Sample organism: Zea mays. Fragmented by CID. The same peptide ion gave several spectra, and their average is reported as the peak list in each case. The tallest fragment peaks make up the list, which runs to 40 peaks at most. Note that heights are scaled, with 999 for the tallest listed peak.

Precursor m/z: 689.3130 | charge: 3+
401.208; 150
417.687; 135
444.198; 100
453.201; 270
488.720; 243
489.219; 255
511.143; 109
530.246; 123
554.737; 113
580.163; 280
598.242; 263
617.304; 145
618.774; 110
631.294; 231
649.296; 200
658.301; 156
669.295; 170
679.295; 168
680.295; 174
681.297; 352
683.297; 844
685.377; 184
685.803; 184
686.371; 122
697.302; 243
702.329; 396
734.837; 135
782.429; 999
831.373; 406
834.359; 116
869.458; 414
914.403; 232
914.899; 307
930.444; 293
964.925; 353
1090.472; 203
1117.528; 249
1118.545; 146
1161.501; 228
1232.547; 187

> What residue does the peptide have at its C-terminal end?
Arginine, symbol R.

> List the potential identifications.
HTTEEVHAAC[Carbamidomethyl]VEATEPER, 0.99

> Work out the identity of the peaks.
prec-H2O+++: 683.297
y7: 831.373
y6: 702.329
y17++: 964.925
y16++ M+1: 914.899
y8: 930.444
b8++: 453.201
b5: 598.242
b9++ M+1: 489.219
b6: 697.302
b9++: 488.720
y16++: 914.403
y5: 631.294
y10: 1161.501
y9: 1090.472
y11: 1232.547
b6-H2O: 679.295
y3: 401.208
b7++: 417.687
y13++: 734.837
y4: 530.246
b7: 834.359
b8-H2O++: 444.198

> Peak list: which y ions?
y3, y4, y5, y6, y7, y8, y9, y10, y11, y13, y16 and y17.

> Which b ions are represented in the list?
b5, b6, b7, b8 and b9.

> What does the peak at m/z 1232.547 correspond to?
mz=1232.547; ion=y11; description=the last 11 residues (AACVEATEPER), charge 1+